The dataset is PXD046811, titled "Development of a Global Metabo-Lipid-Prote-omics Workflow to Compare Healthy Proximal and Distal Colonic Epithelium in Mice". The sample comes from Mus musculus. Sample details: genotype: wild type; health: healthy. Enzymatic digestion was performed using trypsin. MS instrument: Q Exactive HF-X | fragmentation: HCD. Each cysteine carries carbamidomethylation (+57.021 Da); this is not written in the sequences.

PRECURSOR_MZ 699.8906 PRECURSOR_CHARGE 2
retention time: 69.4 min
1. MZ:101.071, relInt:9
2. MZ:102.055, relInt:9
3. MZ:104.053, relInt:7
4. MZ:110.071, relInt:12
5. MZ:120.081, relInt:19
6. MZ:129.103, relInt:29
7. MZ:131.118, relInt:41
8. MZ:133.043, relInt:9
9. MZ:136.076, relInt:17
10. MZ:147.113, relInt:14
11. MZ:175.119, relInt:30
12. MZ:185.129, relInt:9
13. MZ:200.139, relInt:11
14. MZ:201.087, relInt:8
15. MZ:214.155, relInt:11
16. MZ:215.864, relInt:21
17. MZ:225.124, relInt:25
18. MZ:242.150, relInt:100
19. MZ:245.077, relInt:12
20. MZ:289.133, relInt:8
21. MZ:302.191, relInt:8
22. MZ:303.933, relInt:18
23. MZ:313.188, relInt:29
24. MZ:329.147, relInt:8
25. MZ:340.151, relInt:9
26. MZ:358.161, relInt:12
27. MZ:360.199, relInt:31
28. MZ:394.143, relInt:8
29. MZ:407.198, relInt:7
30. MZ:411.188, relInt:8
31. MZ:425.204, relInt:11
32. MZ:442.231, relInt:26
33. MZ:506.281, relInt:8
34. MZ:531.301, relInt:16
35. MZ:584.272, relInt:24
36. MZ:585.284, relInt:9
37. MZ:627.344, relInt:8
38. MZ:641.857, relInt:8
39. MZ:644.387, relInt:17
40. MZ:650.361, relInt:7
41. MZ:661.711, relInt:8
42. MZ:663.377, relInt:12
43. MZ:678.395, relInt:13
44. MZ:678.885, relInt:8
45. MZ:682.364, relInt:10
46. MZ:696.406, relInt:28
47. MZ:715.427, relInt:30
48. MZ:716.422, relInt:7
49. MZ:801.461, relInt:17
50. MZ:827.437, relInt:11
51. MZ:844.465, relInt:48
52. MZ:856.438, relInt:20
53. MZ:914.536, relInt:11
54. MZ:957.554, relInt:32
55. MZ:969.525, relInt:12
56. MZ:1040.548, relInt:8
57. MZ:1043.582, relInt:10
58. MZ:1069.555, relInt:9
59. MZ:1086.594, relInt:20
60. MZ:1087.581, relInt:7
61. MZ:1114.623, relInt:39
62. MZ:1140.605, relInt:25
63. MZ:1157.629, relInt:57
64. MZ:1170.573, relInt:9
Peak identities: 101.071: imm Q | 102.055: imm E | 175.119: y1 | 185.129: internal-AL | 201.087: internal-AE | 214.155: a2 | 225.124: b2-NH3 | 242.150: b2 | 313.188: b3 | 329.147: internal-QAE | 360.199: y3 | 425.204: b4-NH3 | 442.231: b4 | 531.301: y4 | 644.387: y5 | 715.427: y6 | 827.437: y7-NH3 | 844.465: y7 | 957.554: y8 | 1086.594: y9 | 1140.605: y10-NH3 | 1157.629: y10
Matches: {"LQAEIEALK[Carbamyl]GQR": "90%"}
Modified residues: carbamylation on K9 | Theoretical neutral mass: 1397.7627 Da | Intensity explained: 50% | Observed mass: 1397.767 Da